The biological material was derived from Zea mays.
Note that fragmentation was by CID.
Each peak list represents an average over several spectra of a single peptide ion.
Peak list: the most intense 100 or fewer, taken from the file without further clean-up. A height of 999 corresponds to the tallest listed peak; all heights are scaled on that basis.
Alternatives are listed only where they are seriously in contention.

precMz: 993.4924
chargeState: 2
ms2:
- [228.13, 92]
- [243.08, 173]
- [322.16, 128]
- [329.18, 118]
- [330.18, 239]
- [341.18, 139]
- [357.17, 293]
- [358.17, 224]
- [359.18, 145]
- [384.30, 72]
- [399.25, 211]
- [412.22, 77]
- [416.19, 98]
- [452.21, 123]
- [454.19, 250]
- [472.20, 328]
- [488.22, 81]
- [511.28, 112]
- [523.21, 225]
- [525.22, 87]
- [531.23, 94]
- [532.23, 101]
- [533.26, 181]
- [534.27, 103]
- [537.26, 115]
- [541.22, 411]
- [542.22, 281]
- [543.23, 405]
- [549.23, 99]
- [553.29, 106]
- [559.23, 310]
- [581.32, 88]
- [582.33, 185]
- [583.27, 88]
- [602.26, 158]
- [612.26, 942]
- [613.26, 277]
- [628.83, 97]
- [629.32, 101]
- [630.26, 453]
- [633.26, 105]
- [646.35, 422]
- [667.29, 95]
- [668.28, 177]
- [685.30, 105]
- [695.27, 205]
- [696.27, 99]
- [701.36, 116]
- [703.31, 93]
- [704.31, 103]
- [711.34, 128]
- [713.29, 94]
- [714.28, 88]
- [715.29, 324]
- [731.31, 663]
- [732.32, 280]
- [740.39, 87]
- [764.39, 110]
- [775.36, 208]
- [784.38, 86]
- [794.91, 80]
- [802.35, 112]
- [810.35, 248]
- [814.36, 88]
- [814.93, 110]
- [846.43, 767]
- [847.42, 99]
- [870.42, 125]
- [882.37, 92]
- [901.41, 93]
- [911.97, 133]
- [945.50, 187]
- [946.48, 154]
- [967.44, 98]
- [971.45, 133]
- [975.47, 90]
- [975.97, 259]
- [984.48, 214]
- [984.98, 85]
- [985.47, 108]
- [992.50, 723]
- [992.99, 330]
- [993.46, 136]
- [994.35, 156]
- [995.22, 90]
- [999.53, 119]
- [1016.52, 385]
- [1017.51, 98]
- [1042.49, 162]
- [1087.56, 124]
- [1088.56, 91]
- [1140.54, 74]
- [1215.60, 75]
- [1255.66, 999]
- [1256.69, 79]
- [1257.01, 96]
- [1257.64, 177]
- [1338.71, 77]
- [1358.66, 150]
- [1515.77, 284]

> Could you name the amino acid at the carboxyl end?
Residue: arginine (R).

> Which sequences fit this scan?
  (+42.01)-SNLDSATPAAAVAEIGTAER (prob. 99%)

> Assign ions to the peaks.
228.13 (internal-NL) | 329.18 (a3) | 341.18 (internal-ATPA) | 357.17 (b3) | 454.19 (b4-H2O) | 472.20 (b4) | 531.23 (a5) | 533.26 (y5) | 534.27 (y5+i) | 541.22 (b5-H2O) | 542.22 (b5-H2O+i) | 559.23 (b5) | 612.26 (b6-H2O) | 613.26 (b6-H2O+i) | 629.32 (y6-NH3) | 630.26 (b6) | 646.35 (y6) | 703.31 (a7) | 713.29 (b7-H2O) | 714.28 (b7-NH3) | 731.31 (b7) | 732.32 (b7+i) | 810.35 (b8-H2O) | 846.43 (y8) | 847.42 (y8+i) | 882.37 (b9-NH3) | 945.50 (y9) | 984.48 (precursor-H2O^2) | 984.98 (precursor-H2O^2+i) | 985.47 (precursor-H2O^2+2i) | 1016.52 (y10) | 1017.51 (y10+i) | 1087.56 (y11) | 1088.56 (y11+i) | 1140.54 (b12) | 1255.66 (y13) | 1338.71 (y14-H2O)

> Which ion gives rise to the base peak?
m/z 1255.66 is labelled y13, which refers to the last 13 residues (PAAAVAEIGTAER), charge 1+.